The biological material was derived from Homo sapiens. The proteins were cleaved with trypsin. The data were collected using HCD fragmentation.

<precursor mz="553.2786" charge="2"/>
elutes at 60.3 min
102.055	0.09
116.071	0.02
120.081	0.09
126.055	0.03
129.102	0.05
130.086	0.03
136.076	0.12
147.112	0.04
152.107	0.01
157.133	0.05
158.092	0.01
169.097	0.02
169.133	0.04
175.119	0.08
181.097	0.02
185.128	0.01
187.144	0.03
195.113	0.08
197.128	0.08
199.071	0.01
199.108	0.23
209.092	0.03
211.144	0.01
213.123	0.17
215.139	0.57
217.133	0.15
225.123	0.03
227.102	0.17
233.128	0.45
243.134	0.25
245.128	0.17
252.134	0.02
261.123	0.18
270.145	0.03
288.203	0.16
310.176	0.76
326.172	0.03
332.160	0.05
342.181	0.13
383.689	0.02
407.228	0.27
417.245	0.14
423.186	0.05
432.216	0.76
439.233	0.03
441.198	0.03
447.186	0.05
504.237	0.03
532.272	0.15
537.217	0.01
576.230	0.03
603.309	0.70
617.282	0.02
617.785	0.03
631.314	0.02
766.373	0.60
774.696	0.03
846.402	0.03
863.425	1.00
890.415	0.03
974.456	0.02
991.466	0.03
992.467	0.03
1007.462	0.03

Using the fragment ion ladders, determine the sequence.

From precursor m/z 553.2786 and charge 2+, the neutral mass comes to 1104.543 Da.

Take water plus a proton (19.018) as the start and read the y series from the C-terminus:
y1 175.119: +156.101 = R
y2 288.203: +113.084 = L/I
y3 417.245: +129.042 = perhaps E
y4 532.272: +115.027 = D
y5 603.309: +71.037 = A
y6 766.373: +163.064 = Y
y7 863.425: +97.052 = P
y8 992.467: +129.042 = E
MH+ - last y ion: 113.08 = L/I

Sequence with mass gaps: LEPYAD<129.042>LR. Mass does not tell L from I, so L stands for either.

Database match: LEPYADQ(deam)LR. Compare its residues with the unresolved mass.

Q(deam) accounts for the 129.042 gap (calc. 129.043).
Calculated mass 1104.545 Da; observed 1104.543 Da.

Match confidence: 0.99
Ions assigned:
Imm-E	102.055
Imm-Y	136.076
y1-17	158.092
y1	175.119
EP-28 internal	199.108
EP-18 internal	209.092
a2	215.139
b2-18	225.123
EP internal	227.102
PY-28 internal	233.128
b2	243.134
PY internal	261.123
y2	288.203
PYA internal	332.160
y6^2+	383.689
y3	417.245
y7^2+	432.216
PYAD internal	447.186
y4	532.272
PYADQ(deam) internal	576.230
y5	603.309
y6	766.373
y7-17	846.402
y7	863.425
y8-18	974.456
y8	992.467